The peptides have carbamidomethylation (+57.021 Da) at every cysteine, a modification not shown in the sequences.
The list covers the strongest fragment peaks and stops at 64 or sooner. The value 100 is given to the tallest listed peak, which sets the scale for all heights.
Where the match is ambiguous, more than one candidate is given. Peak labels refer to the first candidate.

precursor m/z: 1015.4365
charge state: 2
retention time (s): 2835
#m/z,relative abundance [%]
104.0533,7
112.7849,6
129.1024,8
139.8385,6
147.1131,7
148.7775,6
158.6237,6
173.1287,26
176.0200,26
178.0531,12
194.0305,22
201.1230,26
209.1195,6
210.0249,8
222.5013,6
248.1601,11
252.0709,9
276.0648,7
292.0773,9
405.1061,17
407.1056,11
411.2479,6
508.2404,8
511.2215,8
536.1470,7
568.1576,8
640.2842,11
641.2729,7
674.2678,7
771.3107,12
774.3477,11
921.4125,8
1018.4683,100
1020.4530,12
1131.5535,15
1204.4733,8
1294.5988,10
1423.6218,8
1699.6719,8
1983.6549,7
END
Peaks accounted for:
y1 +K	147.1131
y2 +T	248.1601
y4 +EM	508.2404
y6 +HE	774.3477
y7 +F	921.4125
y8 +P	1018.4683
y9 +I	1131.5535
y10 +Y	1294.5988
b2 +TV	201.1230
y1-H2O	129.1024
a2	173.1287
int. CD	276.0648
int. MC	292.0773
int. CDE	405.1061
int. MCD	407.1056
int. MCDE	536.1470
int. PFHEEM	771.3107
imm(M)	104.0533
Leading candidate: TVMCDEYIPFHEEMTK
Assignment confidence: very high
Monoisotopic mass: 2028.8631 Da
Precursor error: -2.3 ppm
Intensity explained: 60%
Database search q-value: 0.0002

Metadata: Proteins were cut into peptides with trypsin. For these measurements the instrument was Q Exactive and fragmentation was done by HCD.